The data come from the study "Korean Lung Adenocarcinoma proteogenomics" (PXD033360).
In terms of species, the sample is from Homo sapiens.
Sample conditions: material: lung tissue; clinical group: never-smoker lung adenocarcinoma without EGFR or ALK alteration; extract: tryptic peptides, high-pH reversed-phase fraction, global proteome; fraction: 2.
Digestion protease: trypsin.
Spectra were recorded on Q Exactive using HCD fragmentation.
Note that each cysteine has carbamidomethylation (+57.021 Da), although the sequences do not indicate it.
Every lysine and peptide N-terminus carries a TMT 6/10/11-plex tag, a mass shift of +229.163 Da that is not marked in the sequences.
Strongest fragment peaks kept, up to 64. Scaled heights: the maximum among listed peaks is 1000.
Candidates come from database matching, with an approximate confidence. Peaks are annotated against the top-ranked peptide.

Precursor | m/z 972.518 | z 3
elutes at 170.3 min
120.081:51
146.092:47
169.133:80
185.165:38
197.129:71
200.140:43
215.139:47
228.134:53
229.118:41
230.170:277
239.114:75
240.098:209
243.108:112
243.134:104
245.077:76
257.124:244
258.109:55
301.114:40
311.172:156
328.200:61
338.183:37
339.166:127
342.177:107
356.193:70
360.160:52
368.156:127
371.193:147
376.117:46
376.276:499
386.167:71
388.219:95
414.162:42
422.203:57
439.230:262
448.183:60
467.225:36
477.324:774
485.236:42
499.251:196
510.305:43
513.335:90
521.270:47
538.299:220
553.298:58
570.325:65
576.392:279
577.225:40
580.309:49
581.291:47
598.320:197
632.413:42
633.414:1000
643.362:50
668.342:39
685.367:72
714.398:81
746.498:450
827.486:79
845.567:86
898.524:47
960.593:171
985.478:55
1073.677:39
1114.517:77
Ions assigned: 376.276 [y1]; 513.335 [y2]; 643.362 [b5]; 714.398 [b6]; 827.486 [b7]; 898.524 [b8]; 120.081 [imm(F)]; 230.170 [whole tag]
Likeliest peptide: LGAGDAIAEENVDDIISTEFIHK [90%]
Mods: only the fixed ones
Elemental formula: C123[13C]8H209N29[15N]2O43
Theoretical neutral mass: 2914.5330 Da
Intensity explained: 14%
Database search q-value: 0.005
Protein: Mitoguardin 1 (MIGA1, Q8NAN2)
Organism: Homo sapiens
Residues whose order the peaks leave open: L1-D5, E9-I21